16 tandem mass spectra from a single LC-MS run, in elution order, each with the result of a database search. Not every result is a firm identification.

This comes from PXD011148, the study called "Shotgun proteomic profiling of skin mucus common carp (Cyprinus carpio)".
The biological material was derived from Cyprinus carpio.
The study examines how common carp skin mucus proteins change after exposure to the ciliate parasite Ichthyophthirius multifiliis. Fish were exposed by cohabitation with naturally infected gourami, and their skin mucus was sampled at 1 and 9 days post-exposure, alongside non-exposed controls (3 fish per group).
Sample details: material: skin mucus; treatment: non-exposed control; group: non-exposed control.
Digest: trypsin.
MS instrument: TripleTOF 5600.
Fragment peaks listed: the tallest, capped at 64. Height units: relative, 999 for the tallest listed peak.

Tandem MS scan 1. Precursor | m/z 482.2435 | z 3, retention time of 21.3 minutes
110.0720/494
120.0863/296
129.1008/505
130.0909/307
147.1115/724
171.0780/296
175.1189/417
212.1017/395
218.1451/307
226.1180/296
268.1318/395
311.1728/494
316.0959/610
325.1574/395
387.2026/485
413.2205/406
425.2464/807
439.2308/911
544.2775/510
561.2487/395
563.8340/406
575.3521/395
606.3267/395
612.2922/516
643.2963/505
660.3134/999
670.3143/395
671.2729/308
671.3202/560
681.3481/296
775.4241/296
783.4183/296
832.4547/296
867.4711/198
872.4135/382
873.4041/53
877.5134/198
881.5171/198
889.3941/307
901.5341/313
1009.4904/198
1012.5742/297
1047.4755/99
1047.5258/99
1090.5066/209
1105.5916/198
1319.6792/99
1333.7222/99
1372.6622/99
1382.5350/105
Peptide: none found

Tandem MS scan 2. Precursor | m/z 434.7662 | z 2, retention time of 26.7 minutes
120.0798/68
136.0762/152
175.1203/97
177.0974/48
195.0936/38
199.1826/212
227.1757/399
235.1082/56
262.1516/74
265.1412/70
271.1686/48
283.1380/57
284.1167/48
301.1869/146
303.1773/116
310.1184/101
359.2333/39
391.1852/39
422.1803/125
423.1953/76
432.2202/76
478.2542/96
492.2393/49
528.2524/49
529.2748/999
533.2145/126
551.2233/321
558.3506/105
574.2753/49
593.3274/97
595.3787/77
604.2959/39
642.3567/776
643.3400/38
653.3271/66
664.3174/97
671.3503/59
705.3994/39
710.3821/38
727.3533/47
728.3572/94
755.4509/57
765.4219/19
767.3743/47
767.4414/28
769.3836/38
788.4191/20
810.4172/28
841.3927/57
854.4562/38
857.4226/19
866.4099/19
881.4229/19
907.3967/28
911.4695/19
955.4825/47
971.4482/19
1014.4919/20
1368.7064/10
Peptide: LILPEGAR
Estimated confidence: 0.95
Calculated mass: 867.5178 Da
Annotation: 175.12 [y1]; 303.18 [y3]; 432.22 [y4]; 529.27 [y5]; 265.14 [y5^2]; 642.36 [y6]; 755.45 [y7]; 227.18 [b2]; 199.18 [a2]

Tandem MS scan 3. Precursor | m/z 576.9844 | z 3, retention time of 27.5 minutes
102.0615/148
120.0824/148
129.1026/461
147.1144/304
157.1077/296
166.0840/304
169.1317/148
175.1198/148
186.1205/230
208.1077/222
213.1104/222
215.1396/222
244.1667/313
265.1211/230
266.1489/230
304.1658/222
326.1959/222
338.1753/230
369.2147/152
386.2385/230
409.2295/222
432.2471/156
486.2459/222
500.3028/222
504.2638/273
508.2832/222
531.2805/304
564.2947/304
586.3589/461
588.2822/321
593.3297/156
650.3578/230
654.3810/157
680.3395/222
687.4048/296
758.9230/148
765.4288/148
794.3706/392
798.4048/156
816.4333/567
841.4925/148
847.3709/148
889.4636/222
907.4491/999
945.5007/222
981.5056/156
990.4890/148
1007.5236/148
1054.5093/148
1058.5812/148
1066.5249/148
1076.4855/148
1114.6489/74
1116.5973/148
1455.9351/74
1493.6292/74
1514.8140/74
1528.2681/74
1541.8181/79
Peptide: unknown

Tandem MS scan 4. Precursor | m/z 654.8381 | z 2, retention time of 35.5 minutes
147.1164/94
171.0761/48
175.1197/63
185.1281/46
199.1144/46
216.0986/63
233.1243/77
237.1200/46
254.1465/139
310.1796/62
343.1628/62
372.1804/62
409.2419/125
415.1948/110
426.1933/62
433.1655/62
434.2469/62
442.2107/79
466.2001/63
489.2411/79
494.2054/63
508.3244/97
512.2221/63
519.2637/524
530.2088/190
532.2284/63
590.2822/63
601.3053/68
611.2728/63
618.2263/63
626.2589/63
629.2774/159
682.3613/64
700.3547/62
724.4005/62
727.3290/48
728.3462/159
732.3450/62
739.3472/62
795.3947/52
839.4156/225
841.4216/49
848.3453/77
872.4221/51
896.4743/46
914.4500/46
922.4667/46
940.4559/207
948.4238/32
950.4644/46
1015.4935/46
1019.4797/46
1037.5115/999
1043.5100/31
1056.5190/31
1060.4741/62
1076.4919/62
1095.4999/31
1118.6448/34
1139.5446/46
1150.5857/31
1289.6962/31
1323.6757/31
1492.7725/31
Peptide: unknown

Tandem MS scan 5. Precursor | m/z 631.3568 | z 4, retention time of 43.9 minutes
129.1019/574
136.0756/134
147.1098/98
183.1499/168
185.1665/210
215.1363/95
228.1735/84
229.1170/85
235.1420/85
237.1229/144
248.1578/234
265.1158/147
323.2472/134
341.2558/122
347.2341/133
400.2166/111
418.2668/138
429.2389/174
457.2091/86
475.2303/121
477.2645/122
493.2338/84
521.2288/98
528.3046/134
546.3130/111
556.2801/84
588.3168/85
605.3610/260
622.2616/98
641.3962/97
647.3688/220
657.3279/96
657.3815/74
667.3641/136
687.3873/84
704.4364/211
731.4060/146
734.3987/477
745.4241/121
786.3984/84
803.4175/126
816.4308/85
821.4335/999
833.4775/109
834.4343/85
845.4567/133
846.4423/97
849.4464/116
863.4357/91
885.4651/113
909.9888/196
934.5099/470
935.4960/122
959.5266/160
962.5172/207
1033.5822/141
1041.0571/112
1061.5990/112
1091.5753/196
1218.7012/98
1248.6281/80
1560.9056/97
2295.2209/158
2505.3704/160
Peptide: KVNSVLQAEVTTLHGVKAELEEK
Estimated confidence: 0.30
Annotation: 147.11 [y1]; 846.44 [y7]; 2295.22 [y21]; 228.17 [b2]; 429.24 [b4]; 528.30 [b5]; 641.40 [b6]; 129.10 [y1-H2O]

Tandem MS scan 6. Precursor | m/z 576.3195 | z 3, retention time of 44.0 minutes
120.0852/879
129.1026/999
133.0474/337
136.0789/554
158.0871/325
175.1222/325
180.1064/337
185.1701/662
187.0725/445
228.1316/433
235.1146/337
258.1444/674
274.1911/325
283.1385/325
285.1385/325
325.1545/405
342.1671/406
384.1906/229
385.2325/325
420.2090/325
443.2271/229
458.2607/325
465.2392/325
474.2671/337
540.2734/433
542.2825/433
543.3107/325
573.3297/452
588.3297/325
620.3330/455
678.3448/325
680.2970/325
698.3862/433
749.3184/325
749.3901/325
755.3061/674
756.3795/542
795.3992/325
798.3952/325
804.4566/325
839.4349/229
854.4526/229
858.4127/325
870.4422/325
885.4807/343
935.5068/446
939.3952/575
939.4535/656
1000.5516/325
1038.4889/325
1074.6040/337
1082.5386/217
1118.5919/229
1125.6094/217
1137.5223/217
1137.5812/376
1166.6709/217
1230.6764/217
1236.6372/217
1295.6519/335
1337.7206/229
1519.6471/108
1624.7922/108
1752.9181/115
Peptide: KTAGPQSQVLTGAVVDR
Estimated confidence: 0.25
Annotation: 175.12 [y1]; 749.39 [y15^2]; 228.13 [b5^2]; 798.40 [b8]; 620.33 [b13^2]; 542.28 [y5-NH3]

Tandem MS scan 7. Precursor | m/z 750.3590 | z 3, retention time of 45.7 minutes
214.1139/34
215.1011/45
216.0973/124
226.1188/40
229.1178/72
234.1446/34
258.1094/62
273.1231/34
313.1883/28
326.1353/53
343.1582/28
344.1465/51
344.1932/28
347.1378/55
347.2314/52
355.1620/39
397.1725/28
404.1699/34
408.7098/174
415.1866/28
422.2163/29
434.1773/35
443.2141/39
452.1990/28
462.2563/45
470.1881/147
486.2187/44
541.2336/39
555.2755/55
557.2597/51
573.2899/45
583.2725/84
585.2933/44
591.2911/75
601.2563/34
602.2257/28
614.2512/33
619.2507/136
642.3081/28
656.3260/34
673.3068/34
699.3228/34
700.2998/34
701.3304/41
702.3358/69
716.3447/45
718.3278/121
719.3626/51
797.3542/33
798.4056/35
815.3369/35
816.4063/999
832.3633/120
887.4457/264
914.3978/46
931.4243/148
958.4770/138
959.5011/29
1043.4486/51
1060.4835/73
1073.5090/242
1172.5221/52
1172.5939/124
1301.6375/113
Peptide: not identified

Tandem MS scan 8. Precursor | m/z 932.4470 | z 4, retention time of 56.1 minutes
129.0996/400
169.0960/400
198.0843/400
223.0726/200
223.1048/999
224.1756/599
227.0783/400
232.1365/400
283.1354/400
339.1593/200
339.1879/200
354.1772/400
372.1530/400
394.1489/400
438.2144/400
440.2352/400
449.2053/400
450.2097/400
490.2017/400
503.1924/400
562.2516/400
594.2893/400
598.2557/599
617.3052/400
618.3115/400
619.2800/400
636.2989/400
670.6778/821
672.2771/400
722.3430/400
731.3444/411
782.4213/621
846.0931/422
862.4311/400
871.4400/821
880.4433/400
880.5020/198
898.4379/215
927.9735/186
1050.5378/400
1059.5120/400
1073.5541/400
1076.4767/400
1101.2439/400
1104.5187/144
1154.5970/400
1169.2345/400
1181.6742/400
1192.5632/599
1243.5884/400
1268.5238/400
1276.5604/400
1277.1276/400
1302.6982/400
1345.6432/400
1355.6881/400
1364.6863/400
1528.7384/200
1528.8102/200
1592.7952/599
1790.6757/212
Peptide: unassigned

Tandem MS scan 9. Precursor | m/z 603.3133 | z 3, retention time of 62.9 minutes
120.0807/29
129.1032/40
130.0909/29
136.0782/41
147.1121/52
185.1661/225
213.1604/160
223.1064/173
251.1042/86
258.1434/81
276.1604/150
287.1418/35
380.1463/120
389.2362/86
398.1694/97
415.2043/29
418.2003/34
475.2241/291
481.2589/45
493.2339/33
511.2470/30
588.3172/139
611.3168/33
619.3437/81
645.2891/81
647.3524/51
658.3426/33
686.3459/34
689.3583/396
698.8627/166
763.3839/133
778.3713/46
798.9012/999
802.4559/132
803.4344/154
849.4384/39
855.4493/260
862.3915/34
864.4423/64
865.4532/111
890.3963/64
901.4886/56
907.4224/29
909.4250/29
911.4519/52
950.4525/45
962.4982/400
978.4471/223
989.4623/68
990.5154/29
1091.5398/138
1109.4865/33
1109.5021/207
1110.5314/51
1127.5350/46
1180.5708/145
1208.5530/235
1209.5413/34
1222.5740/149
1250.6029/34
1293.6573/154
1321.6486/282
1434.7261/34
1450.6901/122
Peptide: no confident match

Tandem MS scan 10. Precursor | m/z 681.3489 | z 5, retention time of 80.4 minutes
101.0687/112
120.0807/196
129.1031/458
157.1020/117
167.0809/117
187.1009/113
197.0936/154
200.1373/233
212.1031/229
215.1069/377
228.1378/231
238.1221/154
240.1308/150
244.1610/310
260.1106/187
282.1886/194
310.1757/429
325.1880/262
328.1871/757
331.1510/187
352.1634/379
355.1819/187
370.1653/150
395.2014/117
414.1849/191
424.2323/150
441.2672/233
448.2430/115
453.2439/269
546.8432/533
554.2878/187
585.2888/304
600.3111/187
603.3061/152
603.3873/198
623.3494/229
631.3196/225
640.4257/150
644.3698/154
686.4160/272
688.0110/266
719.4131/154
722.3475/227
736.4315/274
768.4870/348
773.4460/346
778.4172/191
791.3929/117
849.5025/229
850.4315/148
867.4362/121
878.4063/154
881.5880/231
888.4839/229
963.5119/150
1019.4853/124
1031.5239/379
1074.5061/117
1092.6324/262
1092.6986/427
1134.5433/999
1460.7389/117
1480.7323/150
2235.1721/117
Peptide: none found

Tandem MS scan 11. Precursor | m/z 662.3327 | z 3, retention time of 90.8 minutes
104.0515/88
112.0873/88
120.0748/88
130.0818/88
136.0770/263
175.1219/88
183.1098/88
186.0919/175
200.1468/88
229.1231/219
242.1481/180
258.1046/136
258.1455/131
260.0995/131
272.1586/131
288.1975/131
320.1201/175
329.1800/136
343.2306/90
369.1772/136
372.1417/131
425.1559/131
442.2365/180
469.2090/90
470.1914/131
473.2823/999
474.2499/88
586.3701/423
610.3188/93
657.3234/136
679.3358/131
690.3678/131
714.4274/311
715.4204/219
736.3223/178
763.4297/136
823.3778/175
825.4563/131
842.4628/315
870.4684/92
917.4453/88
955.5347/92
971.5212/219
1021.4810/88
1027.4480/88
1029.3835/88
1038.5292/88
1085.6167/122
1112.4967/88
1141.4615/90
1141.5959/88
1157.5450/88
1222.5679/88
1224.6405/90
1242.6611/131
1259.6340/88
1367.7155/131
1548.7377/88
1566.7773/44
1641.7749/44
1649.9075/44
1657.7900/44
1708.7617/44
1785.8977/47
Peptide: no peptide assigned

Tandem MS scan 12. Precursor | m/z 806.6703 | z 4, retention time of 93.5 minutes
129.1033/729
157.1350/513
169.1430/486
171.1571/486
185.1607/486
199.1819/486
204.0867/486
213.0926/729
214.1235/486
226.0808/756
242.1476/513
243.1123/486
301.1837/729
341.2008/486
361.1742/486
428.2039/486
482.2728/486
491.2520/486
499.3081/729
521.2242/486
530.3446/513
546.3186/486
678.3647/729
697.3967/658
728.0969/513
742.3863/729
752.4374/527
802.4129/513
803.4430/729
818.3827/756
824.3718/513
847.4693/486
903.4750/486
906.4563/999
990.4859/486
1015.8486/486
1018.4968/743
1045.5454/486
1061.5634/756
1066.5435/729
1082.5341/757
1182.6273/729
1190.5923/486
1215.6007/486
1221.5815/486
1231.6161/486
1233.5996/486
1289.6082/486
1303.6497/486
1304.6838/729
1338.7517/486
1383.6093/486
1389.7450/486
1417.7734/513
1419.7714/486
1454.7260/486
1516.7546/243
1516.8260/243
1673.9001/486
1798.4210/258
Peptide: unidentified

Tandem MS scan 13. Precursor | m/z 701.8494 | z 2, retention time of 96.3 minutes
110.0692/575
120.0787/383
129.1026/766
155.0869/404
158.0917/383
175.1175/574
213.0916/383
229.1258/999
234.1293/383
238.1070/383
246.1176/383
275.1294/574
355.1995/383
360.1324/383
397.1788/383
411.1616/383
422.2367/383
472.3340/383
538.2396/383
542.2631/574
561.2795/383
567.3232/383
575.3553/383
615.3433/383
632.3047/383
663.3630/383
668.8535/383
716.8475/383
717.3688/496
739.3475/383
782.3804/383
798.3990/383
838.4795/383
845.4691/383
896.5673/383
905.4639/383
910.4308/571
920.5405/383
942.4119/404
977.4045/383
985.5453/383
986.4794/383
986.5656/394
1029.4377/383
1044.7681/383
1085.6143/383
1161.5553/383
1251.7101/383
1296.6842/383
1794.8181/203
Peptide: none found

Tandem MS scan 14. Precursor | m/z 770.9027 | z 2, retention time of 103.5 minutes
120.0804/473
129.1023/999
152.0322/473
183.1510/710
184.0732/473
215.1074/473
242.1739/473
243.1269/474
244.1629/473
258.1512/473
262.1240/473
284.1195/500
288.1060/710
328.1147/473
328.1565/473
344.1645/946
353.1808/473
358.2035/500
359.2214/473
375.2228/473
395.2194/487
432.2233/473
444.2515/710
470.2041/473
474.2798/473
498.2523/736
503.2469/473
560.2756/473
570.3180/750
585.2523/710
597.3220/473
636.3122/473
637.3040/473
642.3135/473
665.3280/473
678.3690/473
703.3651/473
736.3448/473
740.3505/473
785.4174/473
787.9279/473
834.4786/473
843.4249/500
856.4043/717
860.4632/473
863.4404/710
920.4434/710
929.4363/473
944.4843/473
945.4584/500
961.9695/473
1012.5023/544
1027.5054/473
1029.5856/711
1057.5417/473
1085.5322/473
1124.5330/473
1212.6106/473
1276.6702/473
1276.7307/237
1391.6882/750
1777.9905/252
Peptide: no reliable match

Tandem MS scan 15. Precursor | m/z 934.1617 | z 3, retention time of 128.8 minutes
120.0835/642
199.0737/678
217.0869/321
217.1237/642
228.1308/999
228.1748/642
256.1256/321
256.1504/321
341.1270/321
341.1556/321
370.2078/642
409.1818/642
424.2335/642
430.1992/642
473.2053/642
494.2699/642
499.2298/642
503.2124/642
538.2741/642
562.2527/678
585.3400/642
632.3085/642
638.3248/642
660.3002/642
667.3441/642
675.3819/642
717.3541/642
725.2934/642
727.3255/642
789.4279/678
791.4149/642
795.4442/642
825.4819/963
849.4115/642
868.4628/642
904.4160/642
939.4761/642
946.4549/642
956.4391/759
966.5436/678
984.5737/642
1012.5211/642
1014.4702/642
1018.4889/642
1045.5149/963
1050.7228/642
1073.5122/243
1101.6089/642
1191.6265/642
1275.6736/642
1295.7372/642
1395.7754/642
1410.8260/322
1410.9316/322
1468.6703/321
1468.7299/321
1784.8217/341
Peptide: no peptide assigned

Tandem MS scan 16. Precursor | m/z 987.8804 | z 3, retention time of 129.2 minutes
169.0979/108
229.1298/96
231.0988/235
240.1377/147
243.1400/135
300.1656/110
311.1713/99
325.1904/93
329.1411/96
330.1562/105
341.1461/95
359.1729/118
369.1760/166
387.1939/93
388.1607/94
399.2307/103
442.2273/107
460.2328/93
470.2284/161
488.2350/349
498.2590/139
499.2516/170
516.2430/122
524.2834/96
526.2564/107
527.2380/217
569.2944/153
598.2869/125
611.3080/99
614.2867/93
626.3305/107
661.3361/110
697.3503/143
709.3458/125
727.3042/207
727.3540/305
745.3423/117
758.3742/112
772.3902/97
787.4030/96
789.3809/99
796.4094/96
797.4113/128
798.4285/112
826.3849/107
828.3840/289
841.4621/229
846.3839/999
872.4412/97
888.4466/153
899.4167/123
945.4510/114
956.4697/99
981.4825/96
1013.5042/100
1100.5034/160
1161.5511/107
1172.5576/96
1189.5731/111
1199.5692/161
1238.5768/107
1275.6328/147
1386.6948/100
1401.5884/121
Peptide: unidentified